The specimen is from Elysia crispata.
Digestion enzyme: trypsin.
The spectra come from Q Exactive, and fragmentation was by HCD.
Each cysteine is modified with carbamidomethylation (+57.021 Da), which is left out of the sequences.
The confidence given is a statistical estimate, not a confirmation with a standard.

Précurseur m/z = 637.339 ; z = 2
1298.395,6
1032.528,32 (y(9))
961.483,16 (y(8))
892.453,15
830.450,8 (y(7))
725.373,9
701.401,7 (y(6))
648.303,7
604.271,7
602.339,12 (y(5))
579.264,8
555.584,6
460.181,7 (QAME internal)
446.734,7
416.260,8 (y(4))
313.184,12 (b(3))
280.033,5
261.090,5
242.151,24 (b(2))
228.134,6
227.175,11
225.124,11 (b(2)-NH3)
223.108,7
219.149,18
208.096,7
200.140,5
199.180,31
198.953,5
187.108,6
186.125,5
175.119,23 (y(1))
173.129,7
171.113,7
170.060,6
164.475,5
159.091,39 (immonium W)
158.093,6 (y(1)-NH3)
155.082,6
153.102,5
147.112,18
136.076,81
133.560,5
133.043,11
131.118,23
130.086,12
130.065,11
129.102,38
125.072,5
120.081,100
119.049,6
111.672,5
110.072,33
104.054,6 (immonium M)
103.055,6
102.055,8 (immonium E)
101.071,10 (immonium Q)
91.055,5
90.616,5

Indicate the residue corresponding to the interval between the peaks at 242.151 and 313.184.
The difference is 71.033, which corresponds to alanine (A), residue mass 71.037.

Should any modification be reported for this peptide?
Modifications to report: none.

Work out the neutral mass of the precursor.
First m/z − 1.00728, then × 2: 1272.663 Da.

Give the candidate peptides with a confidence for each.
IQAMEVWGALR (confidence 99%)